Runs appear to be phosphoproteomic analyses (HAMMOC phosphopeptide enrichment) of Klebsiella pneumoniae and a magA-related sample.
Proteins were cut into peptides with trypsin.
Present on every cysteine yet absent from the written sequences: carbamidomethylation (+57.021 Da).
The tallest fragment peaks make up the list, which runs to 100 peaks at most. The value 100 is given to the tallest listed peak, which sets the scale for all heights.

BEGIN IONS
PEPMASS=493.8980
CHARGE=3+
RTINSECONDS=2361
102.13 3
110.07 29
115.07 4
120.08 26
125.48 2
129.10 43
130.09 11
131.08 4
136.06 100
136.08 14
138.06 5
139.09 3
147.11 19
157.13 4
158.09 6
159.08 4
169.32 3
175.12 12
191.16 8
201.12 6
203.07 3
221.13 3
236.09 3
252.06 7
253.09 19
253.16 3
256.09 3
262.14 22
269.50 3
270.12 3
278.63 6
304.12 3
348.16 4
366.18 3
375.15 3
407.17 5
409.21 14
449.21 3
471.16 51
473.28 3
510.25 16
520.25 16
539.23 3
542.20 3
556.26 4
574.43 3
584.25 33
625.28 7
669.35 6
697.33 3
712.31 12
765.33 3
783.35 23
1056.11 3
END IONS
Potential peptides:
#1 AM[+15.9949]HDIIASDTFDK: tentative
#2 AM[+15.9949]HDLIASDTFDK: tentative
The I/L forms fit the peaks equally well.
Assignments (first sequence): 110.07 = Imm-H | 120.08 = Imm-F | 129.10 = y(1)-H2O | 130.09 = y(1)-NH3 | 131.08 = internal-AS-CO | 147.11 = y(1) | 159.08 = internal-AS | 203.07 = internal-SD | 236.09 = b(4)^2 | 253.09 = internal-HD | 262.14 = y(2) | 304.12 = internal-SDT | 366.18 = internal-HDI | 407.17 = b(4)-CH4SO | 409.21 = y(3) | 471.16 = b(4) | 510.25 = y(4) | 520.25 = b(5)-CH4SO | 556.26 = a(5) | 584.25 = b(5) | 625.28 = y(5) | 697.33 = b(6) | 712.31 = y(6) | 783.35 = y(7)